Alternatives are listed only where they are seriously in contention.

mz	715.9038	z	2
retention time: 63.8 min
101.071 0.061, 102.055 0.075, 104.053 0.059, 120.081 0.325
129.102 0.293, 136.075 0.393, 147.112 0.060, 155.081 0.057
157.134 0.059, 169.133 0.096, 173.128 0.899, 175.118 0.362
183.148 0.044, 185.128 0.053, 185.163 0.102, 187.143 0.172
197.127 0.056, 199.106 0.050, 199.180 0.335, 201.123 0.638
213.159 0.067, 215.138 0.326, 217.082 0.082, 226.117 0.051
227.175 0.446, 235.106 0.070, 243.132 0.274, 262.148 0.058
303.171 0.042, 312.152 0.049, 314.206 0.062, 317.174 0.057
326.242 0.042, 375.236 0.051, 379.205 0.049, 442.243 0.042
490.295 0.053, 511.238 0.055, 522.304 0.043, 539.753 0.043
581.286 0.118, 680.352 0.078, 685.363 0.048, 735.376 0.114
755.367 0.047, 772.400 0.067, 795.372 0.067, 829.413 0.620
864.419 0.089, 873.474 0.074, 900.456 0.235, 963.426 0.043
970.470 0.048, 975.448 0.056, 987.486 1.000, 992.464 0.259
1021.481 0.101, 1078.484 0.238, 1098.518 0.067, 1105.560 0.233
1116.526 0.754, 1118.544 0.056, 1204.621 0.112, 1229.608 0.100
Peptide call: LLVIQENEIFGR (prob. 50%) / ILVIQENEIFGR (prob. 50%)
Observed mass: 1429.793 Da
Ion assignments under the best match: {"227.175": "b2", "175.118": "y1", "199.180": "a2", "120.081": "immonium F", "1105.560": "y9", "735.376": "y6", "1204.621": "y10", "864.419": "y7", "102.055": "immonium E", "101.071": "immonium Q", "975.448": "y8-NH3", "379.205": "y3", "326.242": "b3"}
Probable co-eluting peptide: SLIESAGSYFISR (2+, m/z 715.37): b2 201.123, y2 262.148, b3 314.206, y3 375.236, y4 522.304, y5 685.363, y6 772.400, y7 829.413, y8 900.456, y9 987.486, y10 1116.526, y11 1229.608

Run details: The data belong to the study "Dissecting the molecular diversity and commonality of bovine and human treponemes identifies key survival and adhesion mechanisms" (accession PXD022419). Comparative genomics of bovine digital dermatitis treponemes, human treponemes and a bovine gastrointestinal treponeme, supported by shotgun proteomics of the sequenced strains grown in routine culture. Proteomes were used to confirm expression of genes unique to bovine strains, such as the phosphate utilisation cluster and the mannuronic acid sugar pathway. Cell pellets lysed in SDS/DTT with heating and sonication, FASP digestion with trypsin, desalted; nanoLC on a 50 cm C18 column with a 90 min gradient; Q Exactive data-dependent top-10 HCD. Sample details: material: cell pellet. Proteins were cut into peptides with trypsin. Spectra were acquired on Q Exactive.